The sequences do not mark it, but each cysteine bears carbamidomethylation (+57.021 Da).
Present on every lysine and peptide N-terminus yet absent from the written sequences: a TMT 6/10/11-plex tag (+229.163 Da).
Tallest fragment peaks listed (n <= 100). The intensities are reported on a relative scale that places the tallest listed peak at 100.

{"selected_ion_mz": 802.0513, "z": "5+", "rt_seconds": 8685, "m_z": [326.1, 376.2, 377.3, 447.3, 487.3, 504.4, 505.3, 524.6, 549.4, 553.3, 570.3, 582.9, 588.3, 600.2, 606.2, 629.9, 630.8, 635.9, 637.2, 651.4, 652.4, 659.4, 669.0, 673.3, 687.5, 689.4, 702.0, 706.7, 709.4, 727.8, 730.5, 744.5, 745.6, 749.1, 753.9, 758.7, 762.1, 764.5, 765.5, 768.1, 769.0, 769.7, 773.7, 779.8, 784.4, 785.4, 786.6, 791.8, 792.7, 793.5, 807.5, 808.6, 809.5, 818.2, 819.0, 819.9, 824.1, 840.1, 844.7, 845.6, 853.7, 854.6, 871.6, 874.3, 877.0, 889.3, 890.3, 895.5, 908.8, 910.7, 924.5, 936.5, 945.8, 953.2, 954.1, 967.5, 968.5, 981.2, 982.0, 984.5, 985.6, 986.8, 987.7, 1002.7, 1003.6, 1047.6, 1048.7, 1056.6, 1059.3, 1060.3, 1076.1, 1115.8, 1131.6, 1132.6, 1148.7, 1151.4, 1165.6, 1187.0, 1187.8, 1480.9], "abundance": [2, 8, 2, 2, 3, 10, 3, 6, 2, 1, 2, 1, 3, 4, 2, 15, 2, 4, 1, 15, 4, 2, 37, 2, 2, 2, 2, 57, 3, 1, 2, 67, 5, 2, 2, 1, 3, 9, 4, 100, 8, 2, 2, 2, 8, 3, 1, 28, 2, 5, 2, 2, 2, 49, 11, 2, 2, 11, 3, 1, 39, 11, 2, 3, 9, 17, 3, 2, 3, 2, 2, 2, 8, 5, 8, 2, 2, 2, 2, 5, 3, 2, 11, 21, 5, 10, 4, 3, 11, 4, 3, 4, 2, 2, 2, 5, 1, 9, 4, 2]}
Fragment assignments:
376.2	y1+
377.3	y1+ isotope
487.3	y2-NH3+
504.4	y2+
505.3	y2+ isotope
651.4	y3+
652.4	y3+ isotope
764.5	y4+
765.5	y4+ isotope
818.2	y12++
844.7	b3+
853.7	y13++
889.3	y14++
936.5	y15-H2O++
1002.7	b15++
1047.6	y7+
1048.7	y7+ isotope
1059.3	b16++
1115.8	b17++
1187.0	b19++
Ranking:
1. KEQGVLTGMNETSAVIIAAPQNFTPSVIFQK (high, 99%)
Theoretical neutral mass: 4005.2218 Da
Mass error: -0.4 ppm
Intensity explained: 29%
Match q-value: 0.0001
Measured neutral mass: 4005.220 Da
Residues the ladder does not order: K1-Q3, G4-V15, P20-T24, P25-V27

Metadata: Species sampled: Homo sapiens. Sample details: fraction: 5. The peptides come from proteins digested with trypsin. The mass spectrometer used was Orbitrap Fusion Lumos, with CID as the fragmentation method. MS2 resolution: low (0.5 m/z tolerance).